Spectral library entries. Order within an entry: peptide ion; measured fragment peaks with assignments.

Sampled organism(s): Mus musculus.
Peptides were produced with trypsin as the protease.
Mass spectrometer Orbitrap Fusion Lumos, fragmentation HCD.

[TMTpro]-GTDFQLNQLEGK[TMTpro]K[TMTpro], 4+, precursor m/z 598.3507
101.071   8 immonium Q
120.081   46 immonium F
197.129   4
226.082   4
228.135   4 internal LN
230.170   7
243.109   7 internal NQ
276.135   6 internal FQ
305.215   7 cleaved tag
339.166   4
356.193   5 internal QLN
363.193   9
388.288   6
427.223   5
442.315   4 y2^2
451.320   19 y1
463.284   6 b2
470.826   39 y3^2
526.342   8 y4-18^2
535.347   58 y4^2
578.311   100 b3
591.890   40 y5^2
604.816   7
647.407   8 y6-17^2
655.919   11 y6^2
697.385   5 a4
704.426   6 y7-17^2
712.941   18 y7^2
718.425   4
725.380   37 b4
742.407   6
769.482   5 y8^2
825.443   6 a5
853.439   55 b5
909.553   4
911.560   4
913.565   5
966.523   10 b6
1022.635   4
1080.567   5 b7
Confidence: near certain

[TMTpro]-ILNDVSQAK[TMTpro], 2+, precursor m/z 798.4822
110.071   9
175.119   25
178.261   54
230.170   55
232.177   10
305.215   56 cleaved tag
323.226   19
388.289   13
390.304   35 a1
418.299   82 b1
423.239   11
451.320   60 y1
522.358   33 y2
531.384   27 b2
645.426   17 b3
650.418   16 y3
688.815   9
736.848   10
737.450   46 y4
760.453   73 b4
766.374   17
766.866   100
789.481   13 parent-18^2
789.860   16
789.973   15 parent-17^2
836.518   24 y5
859.520   30 b5
946.563   19 b6
951.545   16 y6
1056.600   11 b7-18
1065.583   22 y7
1074.609   16 b7
1145.653   24 b8
1178.671   24 y8
1291.761   12
1366.801   15
1376.620   14
1422.826   11
1435.821   27
1438.841   43
Confidence: near certain